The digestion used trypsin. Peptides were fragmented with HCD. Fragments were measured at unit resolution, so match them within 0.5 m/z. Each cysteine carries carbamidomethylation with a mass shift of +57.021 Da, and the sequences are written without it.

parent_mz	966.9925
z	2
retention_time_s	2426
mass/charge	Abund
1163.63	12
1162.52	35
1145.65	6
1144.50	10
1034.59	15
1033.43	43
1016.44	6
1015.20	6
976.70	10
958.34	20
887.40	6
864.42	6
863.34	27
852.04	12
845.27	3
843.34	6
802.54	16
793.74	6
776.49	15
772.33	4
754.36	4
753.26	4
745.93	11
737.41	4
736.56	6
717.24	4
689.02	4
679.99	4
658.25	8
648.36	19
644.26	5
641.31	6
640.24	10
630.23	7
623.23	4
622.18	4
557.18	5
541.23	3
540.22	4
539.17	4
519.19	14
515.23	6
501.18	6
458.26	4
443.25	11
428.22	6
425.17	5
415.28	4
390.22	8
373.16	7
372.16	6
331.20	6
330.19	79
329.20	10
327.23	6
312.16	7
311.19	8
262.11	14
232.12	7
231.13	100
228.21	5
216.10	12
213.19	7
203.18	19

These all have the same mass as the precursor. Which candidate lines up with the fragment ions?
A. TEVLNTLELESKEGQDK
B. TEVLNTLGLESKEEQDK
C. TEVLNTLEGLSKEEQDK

The peptide is TEVLNTLEGLSKEEQDK (C).

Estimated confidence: very high
Peaks accounted for: 203.18 a2, 213.19 b2-H2O, 231.13 b2, 262.11 y2, 330.19 b3, 372.16 y3-H2O, 373.16 y3-NH3, 390.22 y3, 415.28 a4, 425.17 b4-H2O, 443.25 b4, 501.18 y4-H2O, 519.19 y4, 540.22 b5-NH3, 557.18 b5, 640.24 b6-H2O, 648.36 y5, 658.25 b6, 689.02 y12++, 745.93 y13++, 754.36 b7-NH3, 776.49 y6, 802.54 y14++, 852.04 y15++, 863.34 y7, 864.42 y7 isotope, 1016.44 y9-NH3, 1033.43 y9, 1034.59 y9 isotope, 1144.50 y10-H2O, 1145.65 y10-H2O isotope, 1162.52 y10, 1163.63 y10 isotope